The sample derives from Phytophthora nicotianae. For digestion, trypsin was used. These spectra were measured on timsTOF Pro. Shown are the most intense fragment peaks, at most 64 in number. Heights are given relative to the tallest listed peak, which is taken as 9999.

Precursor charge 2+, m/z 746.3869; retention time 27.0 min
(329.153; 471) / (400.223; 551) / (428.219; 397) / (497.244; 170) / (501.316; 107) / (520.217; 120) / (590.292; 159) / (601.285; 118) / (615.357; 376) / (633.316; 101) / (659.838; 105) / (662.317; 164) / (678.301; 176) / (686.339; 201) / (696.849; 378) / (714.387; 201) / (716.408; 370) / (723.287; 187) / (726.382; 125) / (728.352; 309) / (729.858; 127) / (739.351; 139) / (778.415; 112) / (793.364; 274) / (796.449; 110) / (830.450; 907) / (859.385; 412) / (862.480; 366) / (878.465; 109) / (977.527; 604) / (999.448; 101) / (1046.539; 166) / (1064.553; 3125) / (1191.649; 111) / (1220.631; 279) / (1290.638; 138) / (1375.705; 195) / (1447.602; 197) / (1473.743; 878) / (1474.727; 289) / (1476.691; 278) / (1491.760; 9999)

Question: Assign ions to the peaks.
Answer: 501.316 is y4; 615.357 is y5 +N; 716.408 is y6 +T; 830.450 is y7 +N; 977.527 is y8 +F; 1064.553 is y9 +S; 696.849 is y13++; 428.219 is b5; 662.317 is b7 +SF; 1046.539 is y9-H2O; 400.223 is a5; 1491.760 is prec

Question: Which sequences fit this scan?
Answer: VGDGVSFNTNNVLR
ID confidence: 99%
Not ruled out: none